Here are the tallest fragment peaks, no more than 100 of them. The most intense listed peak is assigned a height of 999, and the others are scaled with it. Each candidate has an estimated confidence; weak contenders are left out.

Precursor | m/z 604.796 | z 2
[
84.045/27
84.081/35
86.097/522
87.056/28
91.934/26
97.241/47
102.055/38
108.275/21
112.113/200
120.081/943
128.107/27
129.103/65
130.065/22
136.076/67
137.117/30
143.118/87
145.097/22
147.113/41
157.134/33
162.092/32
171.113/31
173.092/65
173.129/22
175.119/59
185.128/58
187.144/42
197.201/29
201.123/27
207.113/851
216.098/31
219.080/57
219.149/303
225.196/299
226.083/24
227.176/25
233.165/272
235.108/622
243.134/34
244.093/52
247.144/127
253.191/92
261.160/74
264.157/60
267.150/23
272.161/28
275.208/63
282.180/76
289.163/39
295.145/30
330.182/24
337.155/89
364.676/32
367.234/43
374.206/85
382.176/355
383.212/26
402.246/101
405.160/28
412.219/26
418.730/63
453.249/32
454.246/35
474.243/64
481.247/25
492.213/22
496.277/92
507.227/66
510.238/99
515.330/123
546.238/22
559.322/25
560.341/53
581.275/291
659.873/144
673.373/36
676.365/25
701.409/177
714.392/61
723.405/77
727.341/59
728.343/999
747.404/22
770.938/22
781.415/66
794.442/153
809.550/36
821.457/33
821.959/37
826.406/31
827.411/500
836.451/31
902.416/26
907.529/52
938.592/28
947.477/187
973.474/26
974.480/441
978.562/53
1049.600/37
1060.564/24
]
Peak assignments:
y1 +R[Label:13C(6)15N(4)]	185.13
y2 +P	282.18
y3 +C[Nethylmaleimide]	510.24
y4 +A	581.28
y5 +F	728.34
y5²⁺	364.68
y6 +V	827.41
y7 +F	974.48
b2 +SF	235.11
b3 +F	382.18
b4 +V	481.25
a2	207.11
a4	453.25
int FV-CO	219.15
int FV	247.14
int FF-CO	267.15
int FF	295.15
int VFAC[Nethylmaleimide]	546.24
Imm-F	120.08
Ranking: {"SFFVFAC[Nethylmaleimide]PR[Label:13C(6)15N(4)]": "firm"}
PTMs: N-ethylmaleimide on C7 and a heavy SILAC label on R9
Elemental formula: C52[13C]6H79N9[15N]4O13S
Intensity explained: 53%
Bond coverage: 7 of 8
Source protein: Eukaryotic translation initiation factor 3 subunit L (eIF3l, Q9VTU4)
Taxon: Drosophila melanogaster
Stretches of unproven order: S1-F2

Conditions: The sample was taken from Drosophila melanogaster. Sample details: strain: S2R+; material: cells; silac mix: Hakai knockdown (heavy) vs lacZ control knockdown (light), forward. Digestion enzyme: trypsin. Acquisition: HCD on Q Exactive Plus.